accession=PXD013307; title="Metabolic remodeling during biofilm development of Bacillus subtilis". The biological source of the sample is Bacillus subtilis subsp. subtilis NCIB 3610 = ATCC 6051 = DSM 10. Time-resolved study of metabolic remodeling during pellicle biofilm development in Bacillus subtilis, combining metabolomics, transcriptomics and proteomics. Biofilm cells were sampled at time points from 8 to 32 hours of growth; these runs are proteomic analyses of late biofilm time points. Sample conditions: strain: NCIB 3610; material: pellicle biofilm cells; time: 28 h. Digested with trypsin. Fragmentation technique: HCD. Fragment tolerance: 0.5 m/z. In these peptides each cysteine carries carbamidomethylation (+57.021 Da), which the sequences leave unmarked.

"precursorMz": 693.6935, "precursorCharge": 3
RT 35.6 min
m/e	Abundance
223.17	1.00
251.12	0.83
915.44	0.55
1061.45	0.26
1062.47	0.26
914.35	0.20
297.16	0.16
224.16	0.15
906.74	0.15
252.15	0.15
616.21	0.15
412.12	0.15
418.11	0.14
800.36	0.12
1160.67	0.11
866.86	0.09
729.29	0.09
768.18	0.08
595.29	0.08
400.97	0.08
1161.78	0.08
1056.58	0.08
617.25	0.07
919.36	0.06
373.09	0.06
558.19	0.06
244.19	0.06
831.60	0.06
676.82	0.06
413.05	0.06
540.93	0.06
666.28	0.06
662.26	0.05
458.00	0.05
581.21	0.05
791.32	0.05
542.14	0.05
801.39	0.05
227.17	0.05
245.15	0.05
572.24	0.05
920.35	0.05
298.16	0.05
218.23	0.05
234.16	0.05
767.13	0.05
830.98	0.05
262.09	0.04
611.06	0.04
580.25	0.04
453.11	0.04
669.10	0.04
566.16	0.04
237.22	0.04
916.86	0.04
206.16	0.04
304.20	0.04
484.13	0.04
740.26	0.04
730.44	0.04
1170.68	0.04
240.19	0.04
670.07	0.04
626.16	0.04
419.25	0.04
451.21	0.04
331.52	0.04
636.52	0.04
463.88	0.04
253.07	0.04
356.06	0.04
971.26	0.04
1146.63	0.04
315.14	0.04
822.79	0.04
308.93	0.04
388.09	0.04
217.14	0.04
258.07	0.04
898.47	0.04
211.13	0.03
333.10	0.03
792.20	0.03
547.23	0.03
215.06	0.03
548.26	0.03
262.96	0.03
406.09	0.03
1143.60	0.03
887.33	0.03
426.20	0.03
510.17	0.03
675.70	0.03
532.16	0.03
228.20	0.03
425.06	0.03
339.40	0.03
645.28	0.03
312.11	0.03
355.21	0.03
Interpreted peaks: 223.17 (a2); 251.12 (b2); 418.11 (y3); 547.23 (b5); 616.21 (y4); 617.25 (y4 isotope); 662.26 (b6); 729.29 (y5); 730.44 (y5 isotope); 791.32 (b7); 792.20 (b7 isotope); 800.36 (y6); 801.39 (y6 isotope); 866.86 (y14²⁺); 914.35 (y7); 915.44 (y15²⁺); 919.36 (b8); 920.35 (b8 isotope); 1061.45 (y8); 1160.67 (y9); 1161.78 (y9 isotope)
Proposed peptide: HLPAQDEQVFNAIK[Butyryl]NER - 0.60
Neutral mass: 2078.059 Da